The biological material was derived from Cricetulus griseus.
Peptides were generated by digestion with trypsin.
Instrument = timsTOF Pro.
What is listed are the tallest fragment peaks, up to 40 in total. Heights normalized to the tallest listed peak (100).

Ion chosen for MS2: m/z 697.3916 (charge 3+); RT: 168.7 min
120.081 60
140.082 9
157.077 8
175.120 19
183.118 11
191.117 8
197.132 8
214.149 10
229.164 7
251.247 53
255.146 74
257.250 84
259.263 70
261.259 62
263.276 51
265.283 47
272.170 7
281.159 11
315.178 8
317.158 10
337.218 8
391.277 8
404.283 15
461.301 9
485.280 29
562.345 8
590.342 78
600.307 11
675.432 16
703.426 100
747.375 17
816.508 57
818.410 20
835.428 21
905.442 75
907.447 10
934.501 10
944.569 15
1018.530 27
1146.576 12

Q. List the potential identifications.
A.
#1 (tmtpro)-VGELLQQISAFDNVPR: 99%

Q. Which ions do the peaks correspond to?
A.
mz,ion
120.081,imm(F)
175.120,y1
255.146,y2-NH3
272.170,y2
404.283,b1
461.301,b2
485.280,y4
562.345,a3
590.342,b3
600.307,y5
675.432,a4
703.426,b4
747.375,y6
816.508,b5
818.410,y7
835.428,y15-NH3++
905.442,y8
944.569,b6
1018.530,y9
1146.576,y10

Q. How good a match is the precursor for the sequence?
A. Using the theoretical m/z of 697.3904, one obtains an error of +1.8 ppm.

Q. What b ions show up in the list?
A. b1, b2, b3, b4, b5 and b6.

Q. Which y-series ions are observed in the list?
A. y1, y2, y4, y5, y6, y7, y8, y9 and y10.

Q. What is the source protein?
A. Cell growth-regulating nucleolar protein (Lyar, G3GWE6), residues 94 to 109.